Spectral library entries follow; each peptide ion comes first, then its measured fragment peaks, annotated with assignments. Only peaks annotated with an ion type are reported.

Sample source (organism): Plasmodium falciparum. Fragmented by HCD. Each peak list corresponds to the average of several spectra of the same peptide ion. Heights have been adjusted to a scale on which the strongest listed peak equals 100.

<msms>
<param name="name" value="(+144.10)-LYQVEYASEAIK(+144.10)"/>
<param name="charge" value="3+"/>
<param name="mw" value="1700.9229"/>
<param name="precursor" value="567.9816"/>
<mz_array>291.22 136.08 777.43 549.32 404.30 475.34 648.39 691.41 145.11 217.08 604.38 940.49 421.26 288.12 258.19 189.09 762.45 521.32 207.11 586.37 199.07 270.11 620.39 235.11 159.08 925.52 230.20 229.12 1080.56 1011.53 749.43 744.44 141.07 292.13 912.50 201.09 673.40 201.12</mz_array>
<intensity_array>100 95 62 55 49 45 35 25 18 15 11 11 10 9 9 9 8 8 6 6 6 5 5 4 4 4 4 4 3 3 3 3 3 3 2 2 2 2</intensity_array>
<ion>"y1" "Imm-Y" "b5" "b3" "y2" "y3" "b4" "y5" "tag ion" "int. SE" "y4" "b6" "b2" "int. ASE" "b1" "int. SE-CO" "y6" "a3" "int. YA-CO" "y4-H2O" "int. SE-H2O" "int. ASE-H2O" "a4" "int. YA" "int. AS" "y7" "a1" "int. VE" "b8-H2O" "b7" "a5" "y6-H2O" "int. AS-H2O" "int. YQ" "a6" "int. EA" "y5-H2O" "int. VE-CO"</ion>
</msms>
How sure: 99%

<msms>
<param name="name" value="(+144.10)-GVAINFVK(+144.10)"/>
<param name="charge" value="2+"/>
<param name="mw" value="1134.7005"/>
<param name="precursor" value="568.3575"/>
<mz_array>291.21 372.24 301.20 202.13 390.28 651.40 145.11 273.20 599.36 537.35 485.32 764.48 174.14 344.24 835.52 228.13 746.43 457.33 559.85 299.17 634.37 718.44 274.19 845.50 934.59 143.12 171.11 571.37</mz_array>
<intensity_array>100 70 43 35 30 29 29 25 23 18 16 12 12 12 11 9 9 7 6 6 6 3 3 3 3 2 2 2</intensity_array>
<ion>"y1" "b3" "b2" "b1" "y2" "y4" "tag ion" "a2" "b5" "y3" "b4" "y5" "a1" "a3" "y6" "int. IN" "b6" "a4" "prec-NH3++" "int. AIN" "y4-NH3" "a6" "y1-NH3" "b7" "y7" "int. VA-CO" "int. VA" "a5"</ion>
</msms>
How sure: 99%

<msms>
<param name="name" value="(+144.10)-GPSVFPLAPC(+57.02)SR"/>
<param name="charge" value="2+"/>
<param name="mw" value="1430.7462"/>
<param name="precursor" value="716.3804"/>
<mz_array>800.41 947.48 467.27 632.35 485.28 368.21 457.29 386.22 519.24 502.21 145.11 202.13 174.13 1230.63 604.36 175.12 590.27 258.09 358.22 1046.55 703.35 167.08 573.24 783.39 284.16 1133.58 158.09 185.09 266.15 707.38 230.10 183.15 842.49 913.53 282.18 211.14 405.16 169.10 930.45 141.10</mz_array>
<intensity_array>100 53 51 40 38 38 35 34 30 28 26 20 17 16 15 15 15 13 12 10 8 7 7 7 6 6 6 6 6 5 5 5 5 5 5 5 5 4 4 4</intensity_array>
<ion>"y7" "y8" "b4-H2O" "b5" "b4" "b3-H2O" "a4" "b3" "y4" "y4-NH3" "tag ion" "b1" "a1" "y11" "a5" "y1" "y5" "int. PC(+57.02)" "a3" "y9" "y6" "int. PS-H2O" "y5-NH3" "y7-NH3" "int. PSV" "y10" "y1-NH3" "int. PS" "int. PSV-H2O" "prec-H2O++" "int. PC(+57.02)-CO" "int. PL-CO" "b7" "b8" "int. PLA" "int. PL" "y3-NH3" "int. AP" "y8-NH3" "int. AP-CO"</ion>
</msms>
How sure: 99%

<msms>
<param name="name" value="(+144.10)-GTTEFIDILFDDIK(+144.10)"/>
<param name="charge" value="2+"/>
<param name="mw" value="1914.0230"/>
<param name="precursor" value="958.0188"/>
<mz_array>404.30 291.22 533.27 908.45 680.34 519.33 781.42 894.51 793.42 949.51 378.14 652.34 634.35 1021.53 145.11 515.26 505.27 1122.62 1007.59 404.23 386.22 303.18 662.33 201.12 229.12 202.13 233.16 376.19 949.01 275.18 376.23 890.44 174.13 261.16 227.18</mz_array>
<intensity_array>100 71 64 52 50 30 20 18 17 16 14 14 14 13 12 12 12 11 10 10 9 9 8 8 7 7 5 5 5 5 5 4 3 3 3</intensity_array>
<ion>"y2" "y1" "b4" "b7" "b5" "y3" "y5" "y6" "b6" "prec-NH3++" "int. FDD" "a5" "y4" "b8" "tag ion" "b4-H2O" "a4" "y8" "y7" "b3" "b3-H2O" "b2" "b5-H2O" "int. ID-CO" "int. ID" "b1" "int. FI-CO" "int. FID" "prec-H2O++" "a2" "a3" "b7-H2O" "a1" "int. FI" "int. IL"</ion>
</msms>
How sure: 99%

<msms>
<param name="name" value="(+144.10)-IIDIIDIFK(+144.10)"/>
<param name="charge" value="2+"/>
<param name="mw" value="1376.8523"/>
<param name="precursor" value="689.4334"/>
<mz_array>291.21 438.28 551.37 666.39 145.11 599.39 779.48 827.50 892.57 534.34 421.26</mz_array>
<intensity_array>100 53 46 24 24 21 21 15 12 8 8</intensity_array>
<ion>"y1" "y2" "y3" "y4" "tag ion" "b4" "y5" "b6" "y6" "y3-NH3" "y2-NH3"</ion>
</msms>
How sure: 99%